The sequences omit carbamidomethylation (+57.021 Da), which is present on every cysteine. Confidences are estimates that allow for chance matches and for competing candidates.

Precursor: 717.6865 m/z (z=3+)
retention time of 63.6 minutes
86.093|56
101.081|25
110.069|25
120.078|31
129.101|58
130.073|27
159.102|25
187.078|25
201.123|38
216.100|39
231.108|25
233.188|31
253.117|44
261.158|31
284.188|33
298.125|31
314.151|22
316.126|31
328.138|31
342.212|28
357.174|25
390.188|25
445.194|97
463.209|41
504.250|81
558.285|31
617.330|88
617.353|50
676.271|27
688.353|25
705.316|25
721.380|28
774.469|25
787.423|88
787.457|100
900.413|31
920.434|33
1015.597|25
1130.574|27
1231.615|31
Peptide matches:
1. EWFLESQTDDIGLINENK (possible, 45%)
2. EWFLESQTDDLGLINENK (possible, 45%)
Annotated peaks (first sequence): 120.078 [immonium F], 129.101 [y1-H2O], 261.158 [y2], 316.126 [b2], 445.194 [b3-H2O], 504.250 [y4], 617.330 [y5], 705.316 [b5], 787.423 [y7], 1130.574 [y10], 1231.615 [y11]

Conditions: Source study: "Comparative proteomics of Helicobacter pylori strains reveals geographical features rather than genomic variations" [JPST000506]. Recorded for this sample: organism: Helicobacter pylori. The peptides come from proteins digested with trypsin.